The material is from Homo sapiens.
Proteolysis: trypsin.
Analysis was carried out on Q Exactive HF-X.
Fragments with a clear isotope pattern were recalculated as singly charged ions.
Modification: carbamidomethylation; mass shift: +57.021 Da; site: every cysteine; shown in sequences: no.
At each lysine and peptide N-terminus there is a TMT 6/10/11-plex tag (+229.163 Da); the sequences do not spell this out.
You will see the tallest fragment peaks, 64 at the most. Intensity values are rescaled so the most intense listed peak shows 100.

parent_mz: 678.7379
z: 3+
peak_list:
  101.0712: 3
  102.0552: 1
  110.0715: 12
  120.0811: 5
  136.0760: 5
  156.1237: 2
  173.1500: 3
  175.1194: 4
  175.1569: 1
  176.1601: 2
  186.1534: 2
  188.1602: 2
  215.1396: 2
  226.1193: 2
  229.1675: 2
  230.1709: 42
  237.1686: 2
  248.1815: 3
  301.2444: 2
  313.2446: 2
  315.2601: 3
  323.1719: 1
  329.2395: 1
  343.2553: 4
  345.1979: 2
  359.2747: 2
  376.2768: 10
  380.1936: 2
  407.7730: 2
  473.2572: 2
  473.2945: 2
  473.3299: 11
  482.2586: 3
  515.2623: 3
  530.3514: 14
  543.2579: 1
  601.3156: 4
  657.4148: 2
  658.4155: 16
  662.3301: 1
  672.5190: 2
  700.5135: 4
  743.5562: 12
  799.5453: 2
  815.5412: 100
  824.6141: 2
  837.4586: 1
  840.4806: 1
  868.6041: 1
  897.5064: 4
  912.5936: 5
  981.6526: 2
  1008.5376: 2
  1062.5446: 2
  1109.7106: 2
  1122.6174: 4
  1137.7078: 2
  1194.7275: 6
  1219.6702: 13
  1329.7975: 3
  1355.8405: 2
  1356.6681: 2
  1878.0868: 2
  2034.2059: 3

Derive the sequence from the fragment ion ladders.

The precursor m/z of 678.7379 at charge 3+ translates to a neutral mass of 2033.192 Da.

Reading the y ions from the C-terminus, with water plus a proton (19.018) as the start:
y1 376.2768: +357.2590 = K(+229.16)
y2 473.3299: +97.0531 = P
y3 530.3514: +57.0215 = G
y5 840.4806: +310.1292 = maybe F + Y; order not shown
y6 897.5064: +57.0258 = G
y8 1122.6174: +225.1110 = maybe P + Q; order not shown
y9 1219.6702: +97.0528 = P
Spacing between the final y ion and MH+: 814.53 = a gap (residues unknown)

b series from the N-terminal end, starting value H+ (1.007):
b1 343.2553: +342.2480 = L/I with the terminal +229.16
b2 700.5135: +357.2582 = K(+229.16)
b3 815.5412: +115.0277 = D
b4 912.5936: +97.0524 = P
b6 1137.7078: +225.1142 = maybe P + Q; order not shown
b7 1194.7275: +57.0197 = G

That gives LKDP[gap 225.1142]G[gap 310.1292]GPK; these steps do not settle the rest. L stands for leucine or isoleucine, which have the same mass.

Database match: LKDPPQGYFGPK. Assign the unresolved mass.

PQ accounts for the 225.1142 gap (calc. 225.111).
YF accounts for the 310.1292 gap (calc. 310.132).
The peptide's calculated mass is 2033.192 Da.

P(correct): 0.99
Peak labels: 376.2768 y1, 473.3299 y2, 237.1686 y2 2+, 530.3514 y3, 840.4806 y5, 897.5064 y6, 1122.6174 y8, 1219.6702 y9, 343.2553 b1, 700.5135 b2, 815.5412 b3, 912.5936 b4, 1137.7078 b6, 1194.7275 b7, 1008.5376 y7-NH3, 315.2601 a1, 672.5190 a2, 1109.7106 a6, 2034.2059 prec, 226.1193 internal PQ, 323.1719 internal PPQ, 380.1936 internal PPQG, 473.2945 internal KD, 543.2579 internal PPQGY, 101.0712 immonium Q, 120.0811 immonium F, 136.0760 immonium Y, 230.1709 cleaved tag